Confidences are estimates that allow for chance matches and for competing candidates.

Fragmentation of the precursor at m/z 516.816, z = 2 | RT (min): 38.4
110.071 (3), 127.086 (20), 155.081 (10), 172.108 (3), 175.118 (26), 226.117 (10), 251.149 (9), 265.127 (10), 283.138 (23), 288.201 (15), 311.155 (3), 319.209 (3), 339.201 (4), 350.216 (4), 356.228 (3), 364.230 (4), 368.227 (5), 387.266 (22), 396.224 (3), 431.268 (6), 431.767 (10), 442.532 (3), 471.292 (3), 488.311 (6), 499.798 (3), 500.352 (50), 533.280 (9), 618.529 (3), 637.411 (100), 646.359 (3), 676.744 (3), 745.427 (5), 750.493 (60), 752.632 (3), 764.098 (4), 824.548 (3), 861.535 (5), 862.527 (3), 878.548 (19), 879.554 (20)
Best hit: GPQLHLVIR
Est. probability: 99%
Runners-up: none
Monoisotopic mass: 1031.6240 Da | Bond coverage: 8 of 8 | Residues the ladder does not order: none
Assignments:
| m/z | ion |
|---|---|
| 175.118 | y1+ |
| 288.201 | y2+ |
| 387.266 | y3+ |
| 500.352 | y4+ |
| 637.411 | y5+ |
| 319.209 | y5++ |
| 750.493 | y6+ |
| 878.548 | y7+ |
| 488.311 | y8++ |
| 155.081 | b2+ |
| 283.138 | b3+ |
| 396.224 | b4+ |
| 533.280 | b5+ |
| 646.359 | b6+ |
| 745.427 | b7+ |
| 861.535 | y7-NH3+ |
| 431.268 | y7-NH3++ |
| 265.127 | b3-H2O+ |
| 127.086 | a2+ |
| 368.227 | a4+ |
| 226.117 | internal PQ |
| 251.149 | internal LH |
| 339.201 | internal PQL |
| 350.216 | internal HLV |
| 364.230 | internal LHL |
| 110.071 | immonium H |
| 879.554 | y7+ iso1 |

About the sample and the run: Taxonomy: Homo sapiens. Peptide fragmentation: HCD.